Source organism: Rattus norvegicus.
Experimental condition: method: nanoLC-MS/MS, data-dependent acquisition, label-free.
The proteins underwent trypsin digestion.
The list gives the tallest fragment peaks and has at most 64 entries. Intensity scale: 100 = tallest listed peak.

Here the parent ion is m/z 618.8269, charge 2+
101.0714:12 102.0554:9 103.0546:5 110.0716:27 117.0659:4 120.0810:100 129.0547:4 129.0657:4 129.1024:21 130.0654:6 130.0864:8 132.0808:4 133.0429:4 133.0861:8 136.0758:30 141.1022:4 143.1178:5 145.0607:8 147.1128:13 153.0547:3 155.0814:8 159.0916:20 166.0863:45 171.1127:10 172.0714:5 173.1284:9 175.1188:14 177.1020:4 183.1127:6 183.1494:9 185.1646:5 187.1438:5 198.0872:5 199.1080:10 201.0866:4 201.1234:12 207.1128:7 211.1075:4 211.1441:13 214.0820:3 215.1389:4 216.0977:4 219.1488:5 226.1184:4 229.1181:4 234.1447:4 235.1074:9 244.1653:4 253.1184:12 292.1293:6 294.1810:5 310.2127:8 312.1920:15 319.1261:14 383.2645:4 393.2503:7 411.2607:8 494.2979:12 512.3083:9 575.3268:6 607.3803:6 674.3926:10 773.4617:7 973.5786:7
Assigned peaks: 101.07 -> immonium Q; 120.08 -> immonium F; 166.09 -> y1; 171.11 -> a2; 199.11 -> b2; 235.11 -> y2-H2O; 253.12 -> y2; 292.13 -> y3-H2O; 294.18 -> b3-H2O; 310.21 -> int PLV; 312.19 -> b3; 319.13 -> int SSGS; 383.26 -> a4; 393.25 -> b4-H2O; 411.26 -> b4; 494.30 -> b5-H2O; 512.31 -> b5; 607.38 -> b6-H2O
Putative IDs:
- TPLVTIQSSGSF, confident
Molecular formula: C55H89N13O19; Calculated monoisotopic mass: 1235.6398 Da; Matched intensity: 45%; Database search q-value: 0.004; Measured neutral mass: 1235.639 Da; Peptide ends: one end was not made by the enzyme; Order not shown by the fragments: T1-P2, I6-G10